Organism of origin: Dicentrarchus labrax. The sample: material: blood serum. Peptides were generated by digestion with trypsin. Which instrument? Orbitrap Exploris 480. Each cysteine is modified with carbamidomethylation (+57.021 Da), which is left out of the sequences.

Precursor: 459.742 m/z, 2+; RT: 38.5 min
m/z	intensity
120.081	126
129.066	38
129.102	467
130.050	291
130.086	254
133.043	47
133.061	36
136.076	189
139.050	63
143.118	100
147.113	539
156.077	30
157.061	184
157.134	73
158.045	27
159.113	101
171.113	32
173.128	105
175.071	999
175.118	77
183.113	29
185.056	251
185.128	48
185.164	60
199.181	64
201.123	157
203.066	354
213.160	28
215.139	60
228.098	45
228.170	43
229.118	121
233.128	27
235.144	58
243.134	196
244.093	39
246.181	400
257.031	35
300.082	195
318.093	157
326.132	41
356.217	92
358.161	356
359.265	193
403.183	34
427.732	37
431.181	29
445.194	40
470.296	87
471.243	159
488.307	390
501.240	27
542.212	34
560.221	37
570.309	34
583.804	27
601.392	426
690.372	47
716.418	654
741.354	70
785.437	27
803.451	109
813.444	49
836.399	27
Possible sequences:
#1 DSDIEIVK, probability 0.99
PTMs: none
Theoretical neutral mass: 917.4706 Da
Intensity explained: 76%
Backbone bonds with an ion: 7 of 7
Order not shown by the fragments: none
Assignments: y(1) at 147.11; y(2) at 246.18; y(3) at 359.27; y(4) at 488.31; y(5) at 601.39; y(6) at 716.42; y(7) at 803.45; b(2) at 203.07; b(3) at 318.09; b(4) at 431.18; b(5) at 560.22; y(1)-H2O at 129.10; y(1)-NH3 at 130.09; y(2)-H2O at 228.17; y(4)-H2O at 470.30; y(7)-H2O at 785.44; b(2)-H2O at 185.06; b(3)-H2O at 300.08; b(5)-H2O at 542.21; a(2) at 175.07; a(4) at 403.18; int IV-CO at 185.16; int DI-CO at 201.12; int IV at 213.16; int IE-CO at 215.14; int DI at 229.12; int IE at 243.13; int IEI at 356.22; int DIE at 358.16; int SDIE at 445.19; int DIEI at 471.24